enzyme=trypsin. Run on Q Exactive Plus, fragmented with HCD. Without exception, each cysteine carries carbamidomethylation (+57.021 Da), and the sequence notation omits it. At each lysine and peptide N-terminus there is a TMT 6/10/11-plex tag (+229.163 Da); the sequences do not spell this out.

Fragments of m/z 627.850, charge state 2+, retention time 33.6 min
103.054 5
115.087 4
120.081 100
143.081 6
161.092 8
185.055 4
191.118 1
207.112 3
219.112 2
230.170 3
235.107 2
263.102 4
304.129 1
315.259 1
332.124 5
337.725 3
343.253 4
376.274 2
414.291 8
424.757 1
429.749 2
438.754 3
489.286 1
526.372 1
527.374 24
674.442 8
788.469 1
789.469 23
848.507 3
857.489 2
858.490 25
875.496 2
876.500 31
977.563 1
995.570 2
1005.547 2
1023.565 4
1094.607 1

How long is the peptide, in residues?
The peptide has 10 residues.

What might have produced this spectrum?
LALFDSFAAA
Confidence in the match: almost certain, 99%
Other possibilities: nothing close

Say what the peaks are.
120.081 = F immonium, 143.081 = y2-H2O, 161.092 = y2, 191.118 = FA-CO internal, 207.112 = SF-CO internal, 219.112 = FA internal, 230.170 = cleaved tag, 235.107 = SF internal, 263.102 = FD internal, 315.259 = a1, 343.253 = b1, 414.291 = b2, 527.374 = b3, 674.442 = b4, 789.469 = b5, 848.507 = a6, 858.490 = b6-H2O, 876.500 = b6, 995.570 = a7, 1023.565 = b7, 1094.607 = b8